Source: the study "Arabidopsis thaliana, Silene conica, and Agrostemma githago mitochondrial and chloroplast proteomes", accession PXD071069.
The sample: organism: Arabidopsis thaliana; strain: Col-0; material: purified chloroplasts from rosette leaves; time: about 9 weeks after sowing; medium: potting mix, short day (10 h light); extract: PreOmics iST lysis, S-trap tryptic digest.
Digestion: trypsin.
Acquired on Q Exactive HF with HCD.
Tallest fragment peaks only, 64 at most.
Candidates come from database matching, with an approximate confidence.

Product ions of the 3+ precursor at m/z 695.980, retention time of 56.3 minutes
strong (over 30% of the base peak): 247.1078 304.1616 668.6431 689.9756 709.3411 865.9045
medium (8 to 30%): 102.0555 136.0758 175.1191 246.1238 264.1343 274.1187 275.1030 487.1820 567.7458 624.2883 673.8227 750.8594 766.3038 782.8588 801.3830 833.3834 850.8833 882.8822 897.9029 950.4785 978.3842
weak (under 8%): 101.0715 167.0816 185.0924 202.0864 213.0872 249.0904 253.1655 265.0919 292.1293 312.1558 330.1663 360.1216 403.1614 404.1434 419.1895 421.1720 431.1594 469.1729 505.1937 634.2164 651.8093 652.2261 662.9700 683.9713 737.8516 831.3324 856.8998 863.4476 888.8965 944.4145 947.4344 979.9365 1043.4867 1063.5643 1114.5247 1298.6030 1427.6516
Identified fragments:
| m/z | ion |
|---|---|
| 175.1191 | y1+ +R |
| 304.1616 | y2+ +E |
| 419.1895 | y3+ +D |
| 766.3038 | y6+ +MSE |
| 978.3842 | y8+ +PD |
| 567.7458 | y9++ +R |
| 624.2883 | y10++ +L |
| 673.8227 | y11++ +V |
| 709.3411 | y12++ +A |
| 782.8588 | y13++ +M[Oxidation] |
| 833.3834 | y14++ +T |
| 897.9029 | y15++ +E |
| 292.1293 | b2+ +QY |
| 421.1720 | b3+ +E |
| 750.8594 | y13-CH4SO++ |
| 801.3830 | y14-CH4SO++ |
| 865.9045 | y15-CH4SO++ |
| 888.8965 | y15-H2O++ |
| 274.1187 | b2-H2O+ |
| 275.1030 | b2-NH3+ |
| 403.1614 | b3-H2O+ |
| 404.1434 | b3-NH3+ |
| 505.1937 | b4-NH3+ |
| 652.2261 | b5-NH3+ |
| 651.8093 | b11-H2O++ |
| 882.8822 | b15-H2O++ |
| 101.0715 | a1+ |
| 264.1343 | a2+ |
| 689.9756 | parent-H2O+++ |
| 185.0924 | int. PD-CO |
| 213.0872 | int. PD |
| 249.0904 | int. TM[Oxidation] |
| 431.1594 | int. PDMS |
| 102.0555 | immonium E |
| 136.0758 | immonium Y |
ID: QYETM[Oxidation]AVLRPDMSEDER
ID confidence: 0.99
Chemical formula: C85H136N24O33S2
Calculated mass: 2084.9143 Da
Share of listed intensity explained: 70%
Bonds covered: 12 of 16
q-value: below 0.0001
Measured neutral mass: 2084.918 Da
Probably mixed in: LSELSSSQVDSLK/2 at m/z 696.86, with b3+ 330.1663, y8+ 863.4476, y9+ 950.4785, y10+ 1063.5643